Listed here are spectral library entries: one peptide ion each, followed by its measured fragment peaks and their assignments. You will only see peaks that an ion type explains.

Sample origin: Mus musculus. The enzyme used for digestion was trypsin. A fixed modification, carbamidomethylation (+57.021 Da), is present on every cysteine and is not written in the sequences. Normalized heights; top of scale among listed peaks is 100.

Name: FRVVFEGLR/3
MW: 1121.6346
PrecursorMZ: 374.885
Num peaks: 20
102.055 13 Imm-E
120.081 100 Imm-F
143.118 7 int. GL-CO
158.092 9 y1-NH3+
171.113 3 int. GL
175.119 29 y1+
249.123 4 int. FE-CO
271.176 3 y2-NH3+
277.118 3 int. FE
287.150 14 b2-NH3+
288.203 4 y2+
304.177 23 b2+
328.198 4 y3-NH3+
345.224 57 y3+
386.219 2 b3-NH3+
403.245 23 b3+
456.256 19 y4-H2O+
474.267 31 y4+
502.313 46 b4+
649.381 17 b5+
Confidence in the match: near certain

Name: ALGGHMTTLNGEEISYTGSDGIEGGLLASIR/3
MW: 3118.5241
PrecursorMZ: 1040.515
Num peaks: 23
136.076 67 Imm-Y
175.119 38 y1+
375.235 50 y3+
446.272 40 y4+
559.357 29 y5+
656.299 26 b13++
729.469 20 y7+
786.481 90 y8+
882.440 26 b9+
915.525 100 y9+
996.494 27 b10+
1085.637 60 y11+
1182.554 24 b12+
1200.655 28 y12+
1287.705 17 y13+
1288.709 19 y13+ 13C
1311.600 39 b13+
1312.605 41 b13+ 13C
1344.713 55 y14+
1424.708 20 b14+
1445.765 38 y15+
1446.756 44 y15+ 13C
1494.714 19 b15-NH3+
Confidence in the match: near certain

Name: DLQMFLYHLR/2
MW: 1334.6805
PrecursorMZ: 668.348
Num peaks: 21
101.071 45 Imm-Q
110.072 25 Imm-H
120.081 45 Imm-F
136.076 30 Imm-Y
175.119 33 y1+
201.123 100 a2+
229.118 38 b2+
242.150 8 int. LQ
251.149 7 int. HL
260.106 5 int. QM
288.204 13 y2+
357.176 38 b3+
425.261 23 y3+
488.216 8 b4+
545.781 17 y8-NH3++
588.326 45 y4+
701.410 43 y5+
848.476 74 y6+
979.516 76 y7+
1090.547 13 y8-NH3+
1107.570 25 y8+
Confidence in the match: near certain